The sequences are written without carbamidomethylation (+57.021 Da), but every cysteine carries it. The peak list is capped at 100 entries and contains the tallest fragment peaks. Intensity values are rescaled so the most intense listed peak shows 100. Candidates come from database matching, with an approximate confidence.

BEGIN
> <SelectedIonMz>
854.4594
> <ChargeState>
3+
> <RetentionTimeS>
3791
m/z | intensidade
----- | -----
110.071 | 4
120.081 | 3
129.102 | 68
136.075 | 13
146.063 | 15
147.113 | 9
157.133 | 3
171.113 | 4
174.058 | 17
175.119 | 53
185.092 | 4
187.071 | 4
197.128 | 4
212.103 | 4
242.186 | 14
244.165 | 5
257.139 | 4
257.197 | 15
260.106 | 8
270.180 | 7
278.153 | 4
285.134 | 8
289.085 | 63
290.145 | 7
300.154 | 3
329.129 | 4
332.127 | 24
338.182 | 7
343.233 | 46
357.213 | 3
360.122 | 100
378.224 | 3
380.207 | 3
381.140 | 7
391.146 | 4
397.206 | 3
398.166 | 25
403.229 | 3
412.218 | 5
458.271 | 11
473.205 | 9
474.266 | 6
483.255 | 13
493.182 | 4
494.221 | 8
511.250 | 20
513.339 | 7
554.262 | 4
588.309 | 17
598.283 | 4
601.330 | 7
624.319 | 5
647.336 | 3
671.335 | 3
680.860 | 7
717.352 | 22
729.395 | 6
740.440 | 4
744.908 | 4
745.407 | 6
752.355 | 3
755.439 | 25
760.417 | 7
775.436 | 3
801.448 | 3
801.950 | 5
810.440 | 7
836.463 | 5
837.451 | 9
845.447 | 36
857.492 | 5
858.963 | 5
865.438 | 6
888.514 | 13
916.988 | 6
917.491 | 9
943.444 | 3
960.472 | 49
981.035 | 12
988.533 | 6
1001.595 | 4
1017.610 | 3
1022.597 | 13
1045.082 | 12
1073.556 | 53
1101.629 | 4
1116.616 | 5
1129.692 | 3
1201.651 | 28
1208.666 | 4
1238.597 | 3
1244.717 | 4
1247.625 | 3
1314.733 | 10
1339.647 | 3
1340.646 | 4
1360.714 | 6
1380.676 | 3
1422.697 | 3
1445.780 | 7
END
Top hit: [+42.0106]-MDAIKKKMQMLKLDKENAIDR [50%] or [+42.0106]-MDAIKKKMQMLKLDKENALDR [50%]
Neutral mass: 2560.356 Da
Marked peaks for the leading candidate:
146.063  a1+
174.058  b1+
175.119  y1+
187.071  internal DA
242.186  internal IK
257.197  internal KK
260.106  internal MQ
289.085  b2+
290.145  y2+
300.154  internal DAI
332.127  a3+
357.213  internal KLD
360.122  b3+
391.146  internal MQM
403.229  y3+
473.205  b4+
474.266  y4+
588.309  y5+
601.330  y10++
624.319  b10++
680.860  b11++
717.352  y6+
729.395  b6+
744.908  b12++
745.407  b12++ isotope
801.448  b13++
801.950  b13++ isotope
845.447  y7+
857.492  b7+
858.963  b14++
916.988  y15++
917.491  y15++ isotope
943.444  y8-NH3+
960.472  y8+
981.035  y16++
988.533  b8+
1045.082  y17++
1073.556  y9+
1101.629  y18++
1201.651  y10+
1247.625  b10+
1314.733  y11+
1360.714  b11+
1445.780  y12+

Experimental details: Taxon: Homo sapiens. Sample details: clinical group: histologically normal; time: adult; material: rectum; extract: basic reversed-phase peptide fractionation; method: basic reversed-phase fractionation, LTQ Orbitrap Elite; fraction: 08. Cleavage enzyme: trypsin. Fragmentation: HCD.